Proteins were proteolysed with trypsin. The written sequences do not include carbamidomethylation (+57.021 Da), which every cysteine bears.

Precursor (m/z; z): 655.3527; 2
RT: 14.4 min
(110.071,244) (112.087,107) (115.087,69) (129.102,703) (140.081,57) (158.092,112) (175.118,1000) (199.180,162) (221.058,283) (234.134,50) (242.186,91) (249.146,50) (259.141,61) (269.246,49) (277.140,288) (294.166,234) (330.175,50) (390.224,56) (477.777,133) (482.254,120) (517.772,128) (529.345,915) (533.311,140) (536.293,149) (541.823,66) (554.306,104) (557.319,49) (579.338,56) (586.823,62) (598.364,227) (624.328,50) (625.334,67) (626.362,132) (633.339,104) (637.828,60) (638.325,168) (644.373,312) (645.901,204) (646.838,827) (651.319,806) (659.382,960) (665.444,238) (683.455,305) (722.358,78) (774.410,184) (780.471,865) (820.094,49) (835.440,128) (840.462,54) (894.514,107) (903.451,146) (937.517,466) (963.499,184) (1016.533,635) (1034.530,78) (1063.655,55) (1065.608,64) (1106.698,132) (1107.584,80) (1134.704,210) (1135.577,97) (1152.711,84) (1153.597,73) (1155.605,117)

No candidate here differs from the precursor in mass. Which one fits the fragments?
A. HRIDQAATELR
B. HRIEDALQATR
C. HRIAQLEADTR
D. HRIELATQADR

B: HRIEDALQATR. Tally of matched b and y ions: 6 for A, 16 for B, 8 for C and 8 for D.

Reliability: 99%
Identified fragments: 110.071 [imm. H] | 112.087 [imm. R-NH3] | 158.092 [y1-NH3] | 175.118 [y1] | 259.141 [y2-NH3] | 277.140 [b2-NH3] | 294.166 [b2] | 330.175 [y3-NH3] | 390.224 [b3-NH3] | 482.254 [b8^2] | 517.772 [b9^2] | 536.293 [b4] | 586.823 [y10^2] | 646.838 [p-NH3^2] | 651.319 [b5] | 659.382 [y6] | 722.358 [b6] | 774.410 [y7] | 835.440 [b7] | 903.451 [y8] | 963.499 [b8] | 1016.533 [y9] | 1034.530 [b9] | 1107.584 [a10] | 1135.577 [b10] | 1155.605 [y10-NH3]